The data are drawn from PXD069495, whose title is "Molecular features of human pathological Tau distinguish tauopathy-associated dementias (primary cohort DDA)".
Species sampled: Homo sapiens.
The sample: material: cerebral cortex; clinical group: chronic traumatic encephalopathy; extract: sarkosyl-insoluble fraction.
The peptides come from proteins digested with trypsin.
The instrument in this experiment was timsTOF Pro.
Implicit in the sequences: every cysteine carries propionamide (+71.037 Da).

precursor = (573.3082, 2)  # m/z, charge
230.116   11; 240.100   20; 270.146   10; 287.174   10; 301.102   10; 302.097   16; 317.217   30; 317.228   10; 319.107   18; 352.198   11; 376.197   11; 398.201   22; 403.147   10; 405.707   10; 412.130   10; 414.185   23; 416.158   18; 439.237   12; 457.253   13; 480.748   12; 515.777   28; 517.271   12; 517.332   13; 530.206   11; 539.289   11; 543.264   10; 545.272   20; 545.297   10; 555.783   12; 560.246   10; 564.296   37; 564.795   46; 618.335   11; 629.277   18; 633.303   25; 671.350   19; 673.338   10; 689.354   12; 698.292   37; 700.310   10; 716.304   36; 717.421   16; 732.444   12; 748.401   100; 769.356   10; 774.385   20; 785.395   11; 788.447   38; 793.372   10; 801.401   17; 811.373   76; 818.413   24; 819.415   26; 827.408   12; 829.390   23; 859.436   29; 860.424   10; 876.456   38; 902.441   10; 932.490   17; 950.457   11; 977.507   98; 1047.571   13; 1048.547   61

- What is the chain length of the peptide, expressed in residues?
  Residue count: 11.

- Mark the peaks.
  b3 270.15
y3 317.22
internal CGS 319.11
b4 398.20
y9-NH3++ 480.75
y10-H2O++ 515.78
y5 517.33
prec-H2O++ 564.30
prec-NH3++ 564.80
b6 629.28
b7-H2O 698.29
b7 716.30
y7 748.40
b8-H2O 811.37
b8 829.39
y8-NH3 859.44
y8 876.46
y9 977.51
y10 1048.55

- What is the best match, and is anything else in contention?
  PATQCGSLIGK
Posterior probability: 99%

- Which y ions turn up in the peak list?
  y3, y5, y7, y8, y9 and y10.

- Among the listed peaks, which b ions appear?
  b3, b4, b6, b7 and b8.

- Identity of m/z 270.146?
  The ion observed at m/z 270.146 is b3. It represents the first 3 residues (PAT), charge 1+.

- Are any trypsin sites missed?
  No.